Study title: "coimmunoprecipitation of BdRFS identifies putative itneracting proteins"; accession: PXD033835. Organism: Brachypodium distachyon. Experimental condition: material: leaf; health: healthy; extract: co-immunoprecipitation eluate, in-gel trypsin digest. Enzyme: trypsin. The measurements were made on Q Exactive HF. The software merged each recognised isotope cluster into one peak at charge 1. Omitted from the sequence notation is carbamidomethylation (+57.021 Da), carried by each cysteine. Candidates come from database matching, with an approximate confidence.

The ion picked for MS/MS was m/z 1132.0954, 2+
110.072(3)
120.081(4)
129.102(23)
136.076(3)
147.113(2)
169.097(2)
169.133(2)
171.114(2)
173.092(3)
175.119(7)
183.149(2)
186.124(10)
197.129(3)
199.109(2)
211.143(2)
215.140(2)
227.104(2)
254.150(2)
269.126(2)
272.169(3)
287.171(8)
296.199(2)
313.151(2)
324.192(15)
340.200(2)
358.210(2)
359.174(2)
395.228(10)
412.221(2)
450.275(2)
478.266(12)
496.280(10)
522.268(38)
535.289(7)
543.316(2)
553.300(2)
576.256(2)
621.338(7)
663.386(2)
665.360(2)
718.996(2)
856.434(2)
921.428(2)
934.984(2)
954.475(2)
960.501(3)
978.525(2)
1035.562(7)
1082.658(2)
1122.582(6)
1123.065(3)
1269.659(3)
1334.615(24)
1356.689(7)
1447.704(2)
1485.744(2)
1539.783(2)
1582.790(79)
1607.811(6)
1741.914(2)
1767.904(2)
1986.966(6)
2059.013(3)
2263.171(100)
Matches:
1. (-17.03)-QLVATGKPESFSGPFLVPSYR | 99%
Modified residues: cyclisation to pyroglutamate on the N-terminus | Elemental formula: C106H159N25O30 | Error: +3.4 ppm | Bond coverage: 14 of 20 | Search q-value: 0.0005 | Source protein: 33 kDa subunit of oxygen evolving system of photosystem II (LOC100827507, I1H3F3) | Location: 213-233 | Organism: Brachypodium distachyon | Observed mass: 2262.176 Da
Explained peaks:
  120.081 immonium F
  136.076 immonium Y
  171.114 int. VA
  173.092 int. AT
  175.119 y1+
  186.124 int. GK
  197.129 a2+
  199.109 int. PE-CO
  227.104 int. PE
  287.171 int. TGK
  296.199 a3+
  324.192 b3+
  358.210 int. PFL
  395.228 b4+
  412.221 int. GKPE
  478.266 b5-H2O+
  496.280 b5+
  522.268 y4+
  535.289 b6-H2O+
  553.300 b6+
  621.338 y5+
  663.386 b7-H2O+
  934.984 y17++
  978.525 y8+
  1035.562 y9+
  1122.582 y10+
  1269.659 y11+
  1356.689 y12+
  1485.744 y13+
  1582.790 y14+
  1741.914 b17+
  1767.904 y16+
  2263.171 precursor+